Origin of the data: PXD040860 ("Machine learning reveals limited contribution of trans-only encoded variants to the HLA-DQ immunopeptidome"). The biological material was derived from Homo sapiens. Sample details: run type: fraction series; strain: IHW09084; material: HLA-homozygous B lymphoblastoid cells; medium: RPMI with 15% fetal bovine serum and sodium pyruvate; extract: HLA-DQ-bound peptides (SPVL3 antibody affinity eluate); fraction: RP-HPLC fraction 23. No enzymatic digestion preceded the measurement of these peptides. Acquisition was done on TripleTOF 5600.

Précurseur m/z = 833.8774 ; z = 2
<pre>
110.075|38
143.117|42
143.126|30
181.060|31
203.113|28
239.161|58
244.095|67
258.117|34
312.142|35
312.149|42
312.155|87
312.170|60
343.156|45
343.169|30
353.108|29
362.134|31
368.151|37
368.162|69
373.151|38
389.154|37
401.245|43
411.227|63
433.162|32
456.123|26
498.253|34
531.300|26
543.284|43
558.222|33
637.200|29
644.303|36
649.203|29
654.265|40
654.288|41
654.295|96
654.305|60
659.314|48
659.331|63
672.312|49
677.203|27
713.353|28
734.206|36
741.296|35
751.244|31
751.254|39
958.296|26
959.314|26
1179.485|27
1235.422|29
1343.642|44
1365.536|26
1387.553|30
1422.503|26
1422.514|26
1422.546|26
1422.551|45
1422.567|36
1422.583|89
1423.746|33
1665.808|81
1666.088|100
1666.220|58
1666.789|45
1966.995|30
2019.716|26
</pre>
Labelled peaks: 312.155 b3-18, 411.227 b4-18, 543.284 b5, 654.305 b6-18, 672.312 b6, 1179.485 b10, 1365.536 b12, 1422.567 b13
Putative peptide: ESLVNEYDDNGEGII - 0.90
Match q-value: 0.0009; Protein: Protein disulfide-isomerase A3 (PDIA3, P30101); Protein's organism: Homo sapiens; Precursor neutral mass: 1665.740 Da; Order not fixed by the main ion series: E1-N5, Y7-N10, G11-E12